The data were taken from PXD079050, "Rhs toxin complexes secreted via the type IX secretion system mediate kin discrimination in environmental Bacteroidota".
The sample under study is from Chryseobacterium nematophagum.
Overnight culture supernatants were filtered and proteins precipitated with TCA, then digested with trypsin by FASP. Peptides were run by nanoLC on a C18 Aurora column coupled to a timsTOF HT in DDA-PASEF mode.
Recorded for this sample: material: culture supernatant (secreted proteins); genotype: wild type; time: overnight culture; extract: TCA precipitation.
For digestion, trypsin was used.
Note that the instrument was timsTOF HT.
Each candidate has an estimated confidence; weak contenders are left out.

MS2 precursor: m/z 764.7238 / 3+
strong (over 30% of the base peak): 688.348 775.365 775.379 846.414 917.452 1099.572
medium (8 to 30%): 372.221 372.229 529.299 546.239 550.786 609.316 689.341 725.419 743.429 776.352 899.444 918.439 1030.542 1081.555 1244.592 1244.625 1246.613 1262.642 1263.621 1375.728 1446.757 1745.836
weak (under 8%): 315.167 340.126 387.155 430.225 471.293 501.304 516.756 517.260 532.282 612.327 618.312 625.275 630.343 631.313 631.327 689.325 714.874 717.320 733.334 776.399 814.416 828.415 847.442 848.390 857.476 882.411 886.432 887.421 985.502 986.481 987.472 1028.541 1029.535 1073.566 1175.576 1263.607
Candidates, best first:
* ITSQVTLNGNAYIAASGC[+57.0215]VPQK (almost certain)
Modifications: carbamidomethylation on C18
Molecular formula: C98H162N28O33S
Calculated mass: 2291.1580 Da
Precursor error: -3.7 ppm
Intensity explained: 67%
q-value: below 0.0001
Measured neutral mass: 2291.150 Da
Residues whose order the peaks leave open: I1-Q4, G9-N10, P20-K22
Identified fragments: y(3) 372.221; y(4) 471.293; y(5) 631.327; y(6) 688.348; y(7) 775.379; y(8) 846.414; y(9) 917.452; y(10) 1030.542; b(4) 430.225; b(5) 529.299; b(6) 630.343; b(7) 743.429; b(8) 857.476; b(10) 1028.541; b(11) 1099.572; b(12) 1262.642; b(13) 1375.728; b(14) 1446.757; y(8)-18 828.415; y(9)-18 899.444; y(11)-18 1175.576; y(12)-18 1246.613; b(6)-18 612.327; b(7)-18 725.419; b(11)-18 1081.555; b(12)-18 1244.625; a(5) 501.304; int. SQV 315.167